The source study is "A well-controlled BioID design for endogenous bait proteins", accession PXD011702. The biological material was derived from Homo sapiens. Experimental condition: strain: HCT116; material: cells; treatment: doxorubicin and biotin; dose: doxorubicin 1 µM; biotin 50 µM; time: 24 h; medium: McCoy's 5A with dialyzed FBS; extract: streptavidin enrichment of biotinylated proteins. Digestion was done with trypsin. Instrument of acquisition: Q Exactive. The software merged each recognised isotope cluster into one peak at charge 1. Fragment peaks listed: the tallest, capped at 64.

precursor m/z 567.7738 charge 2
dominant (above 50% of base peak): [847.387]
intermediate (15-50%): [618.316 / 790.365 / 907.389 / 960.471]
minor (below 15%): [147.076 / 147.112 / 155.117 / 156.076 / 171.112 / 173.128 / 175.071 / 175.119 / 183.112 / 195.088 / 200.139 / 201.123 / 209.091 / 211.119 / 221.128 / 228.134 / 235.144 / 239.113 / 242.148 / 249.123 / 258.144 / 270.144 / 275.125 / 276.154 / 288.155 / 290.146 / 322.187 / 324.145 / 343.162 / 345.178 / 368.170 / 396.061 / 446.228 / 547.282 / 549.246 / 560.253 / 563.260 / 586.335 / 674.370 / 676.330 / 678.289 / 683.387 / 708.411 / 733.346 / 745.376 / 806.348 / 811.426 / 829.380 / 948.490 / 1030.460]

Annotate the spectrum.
{"a(2)": 147.076, "internal LG": 171.112, "internal SL-CO": 173.128, "b(2)": 175.071, "y(1)": 175.119, "internal SL-H2O": 183.112, "internal SL": 201.123, "internal LGG": 228.134, "internal SLG": 258.144, "b(3)-H2O": 270.144, "b(3)": 288.155, "y(2)": 290.146, "internal LGGD": 343.162, "b(4)": 345.178, "y(5)": 547.282, "y(6)": 618.316, "y(7)": 733.346, "y(8)": 790.365, "y(9)-H2O": 829.380, "y(9)": 847.387, "y(10)": 960.471}

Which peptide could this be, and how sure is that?
SSLGGDATGVDR
Estimated probability: 99%

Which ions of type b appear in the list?
b2, b3 and b4.

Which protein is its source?
SEC23-interacting protein (SEC23IP, Q9Y6Y8), residues 504 to 515.

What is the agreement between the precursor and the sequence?
Using the theoretical m/z of 567.7729, one obtains an error of +1.6 ppm.

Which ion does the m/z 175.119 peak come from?
The peak at m/z 175.119 is assigned to y(1), which represents the last residue (R), charge 1+.